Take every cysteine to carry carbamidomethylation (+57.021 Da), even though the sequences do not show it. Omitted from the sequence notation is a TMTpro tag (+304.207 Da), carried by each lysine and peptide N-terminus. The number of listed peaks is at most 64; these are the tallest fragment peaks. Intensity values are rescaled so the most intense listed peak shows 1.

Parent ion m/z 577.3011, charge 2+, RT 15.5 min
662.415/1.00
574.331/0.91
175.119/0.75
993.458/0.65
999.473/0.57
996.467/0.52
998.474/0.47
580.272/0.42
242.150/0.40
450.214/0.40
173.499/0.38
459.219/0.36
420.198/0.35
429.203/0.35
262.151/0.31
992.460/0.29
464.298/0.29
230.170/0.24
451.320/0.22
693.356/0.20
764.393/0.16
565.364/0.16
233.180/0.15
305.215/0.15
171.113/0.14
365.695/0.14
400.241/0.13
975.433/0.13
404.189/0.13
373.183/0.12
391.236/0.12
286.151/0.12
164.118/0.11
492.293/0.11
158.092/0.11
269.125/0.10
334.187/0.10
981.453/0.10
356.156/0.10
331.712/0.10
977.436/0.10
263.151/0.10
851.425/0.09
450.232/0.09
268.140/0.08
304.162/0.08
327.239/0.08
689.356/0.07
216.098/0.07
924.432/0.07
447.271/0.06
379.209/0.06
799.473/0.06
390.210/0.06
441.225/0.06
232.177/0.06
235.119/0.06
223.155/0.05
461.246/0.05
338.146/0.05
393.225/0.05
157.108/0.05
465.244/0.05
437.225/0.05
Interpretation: CDLASQR (confidence 99%)
Formula: C40[13C]7H81N13[15N]2O16S
Matched intensity: 25%
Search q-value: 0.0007
Protein: small monomeric GTPase (Rab39a, D3ZZP2)
Observed mass: 1152.588 Da
Order not fixed by the main ion series: none
Peak assignments:
| m/z | ion |
|---|---|
| 157.108 | y1-H2O |
| 158.092 | y1-NH3 |
| 175.119 | y1 |
| 286.151 | y2-NH3 |
| 305.215 | whole tag |
| 373.183 | y3-NH3 |
| 390.210 | y3 |
| 461.246 | y4 |
| 465.244 | b1 |
| 574.331 | y5 |
| 580.272 | b2 |
| 689.356 | y6 |
| 693.356 | b3 |
| 764.393 | b4 |
| 851.425 | b5 |

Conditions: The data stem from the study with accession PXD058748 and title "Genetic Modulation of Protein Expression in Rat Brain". Sample species: Rattus norvegicus. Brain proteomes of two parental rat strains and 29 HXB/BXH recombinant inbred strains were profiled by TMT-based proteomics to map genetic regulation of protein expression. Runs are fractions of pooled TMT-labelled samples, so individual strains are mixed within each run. Cleaved with trypsin. Note that the data were acquired on Orbitrap Fusion with HCD fragmentation.